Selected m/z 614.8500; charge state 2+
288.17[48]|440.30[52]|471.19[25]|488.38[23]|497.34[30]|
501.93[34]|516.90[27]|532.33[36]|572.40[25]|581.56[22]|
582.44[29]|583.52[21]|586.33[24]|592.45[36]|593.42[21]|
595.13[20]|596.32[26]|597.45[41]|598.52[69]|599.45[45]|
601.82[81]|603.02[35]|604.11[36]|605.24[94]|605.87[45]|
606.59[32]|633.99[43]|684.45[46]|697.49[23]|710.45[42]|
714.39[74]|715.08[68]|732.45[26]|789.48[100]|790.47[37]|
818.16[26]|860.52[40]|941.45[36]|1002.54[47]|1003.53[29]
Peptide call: ILAAAGISEDIR
Posterior probability: 0.99
Theoretical neutral mass: 1227.6823 Da | Precursor error: +2.6 ppm | Cleavages seen: 6 of 11
Annotation: 288.17 = y2, 532.33 = y4, 732.45 = y6, 789.48 = y7, 860.52 = y8, 1002.54 = y10, 501.93 = y10²⁺, 440.30 = b5, 497.34 = b6, 697.49 = b8, 941.45 = b10, 592.45 = b7-H2O, 582.44 = a7, 605.87 = precursor-H2O²⁺, 790.47 = y7+i, 1003.53 = y10+i

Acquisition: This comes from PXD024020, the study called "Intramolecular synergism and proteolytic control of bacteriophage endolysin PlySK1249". The study's record names Streptococcus agalactiae FSL S3-026 and Streptococcus dysgalactiae subsp. equisimilis SK1249. The study examines how the multidomain architecture of the Streptococcus dysgalactiae phage endolysin PlySK1249 (amidase, LysM binding and CHAP endopeptidase domains) contributes to lysis and how host cell wall proteases cleave it. LC-MS/MS was used for three purposes: peptidoglycan digests from the full enzyme and truncated constructs, gel bands of proteolysed endolysin, and size-exclusion fractions of a cell wall protein extract, to identify the proteases. Digestion enzyme: trypsin. MS2 resolution: low (0.5 m/z tolerance).